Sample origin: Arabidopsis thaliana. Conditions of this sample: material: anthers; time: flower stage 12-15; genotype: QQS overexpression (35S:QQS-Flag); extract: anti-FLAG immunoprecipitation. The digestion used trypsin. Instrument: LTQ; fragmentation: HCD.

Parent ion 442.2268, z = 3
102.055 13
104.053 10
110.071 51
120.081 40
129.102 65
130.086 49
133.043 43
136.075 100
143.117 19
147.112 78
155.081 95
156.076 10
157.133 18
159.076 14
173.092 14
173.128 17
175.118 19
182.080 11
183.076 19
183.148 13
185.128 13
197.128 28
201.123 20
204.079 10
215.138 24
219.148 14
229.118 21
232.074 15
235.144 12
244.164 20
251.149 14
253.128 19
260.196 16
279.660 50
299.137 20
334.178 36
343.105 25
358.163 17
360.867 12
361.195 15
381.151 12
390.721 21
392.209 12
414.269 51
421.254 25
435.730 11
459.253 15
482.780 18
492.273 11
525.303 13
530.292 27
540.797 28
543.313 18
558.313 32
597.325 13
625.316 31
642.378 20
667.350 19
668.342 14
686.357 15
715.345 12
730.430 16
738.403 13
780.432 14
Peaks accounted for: 147.112: y1+, 129.102: y1-H2O+, 110.071: imm. H, 130.086: y1-NH3+, 133.043: imm. C(cam), 334.178: y7++, 530.292: y6+, 343.105: b3-H2O+, 390.721: y8++, 183.076: b2-H2O+, 667.350: y7+, 482.780: y10++, 459.253: y5+, 173.092: a2+, 780.432: y8+, 102.055: a1+
Candidate peptides:
#1 EAC(cam)AILHAAGPSK, 0.99
Chemical formula: C56H93N17O18S | Order not fixed by the main ion series: E1-C3, A4-I5, A9-S12